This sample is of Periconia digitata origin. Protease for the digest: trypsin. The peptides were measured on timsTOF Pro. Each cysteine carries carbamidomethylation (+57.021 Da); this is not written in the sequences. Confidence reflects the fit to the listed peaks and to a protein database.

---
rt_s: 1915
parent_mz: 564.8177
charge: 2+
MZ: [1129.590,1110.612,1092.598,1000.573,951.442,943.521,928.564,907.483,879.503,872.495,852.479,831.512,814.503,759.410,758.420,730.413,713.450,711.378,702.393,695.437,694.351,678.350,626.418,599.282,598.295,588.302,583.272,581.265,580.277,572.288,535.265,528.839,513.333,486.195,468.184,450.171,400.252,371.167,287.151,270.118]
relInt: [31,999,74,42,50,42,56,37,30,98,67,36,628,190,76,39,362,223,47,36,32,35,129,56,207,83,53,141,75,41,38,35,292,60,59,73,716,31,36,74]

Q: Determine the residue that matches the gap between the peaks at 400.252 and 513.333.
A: With a residue mass of 113.084, leucine or isoleucine (L/I) matches the gap of 113.081.

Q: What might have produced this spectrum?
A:
- QWTSLIPVGK: 99%

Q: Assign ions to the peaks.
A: 287.151 = a2 | 400.252 = y4 | 486.195 = b4-NH3 | 513.333 = y5 | 598.295 = b5-H2O | 599.282 = b5-NH3 | 626.418 = y6 | 695.437 = y7-H2O | 711.378 = b6-H2O | 713.450 = y7 | 814.503 = y8 | 1000.573 = y9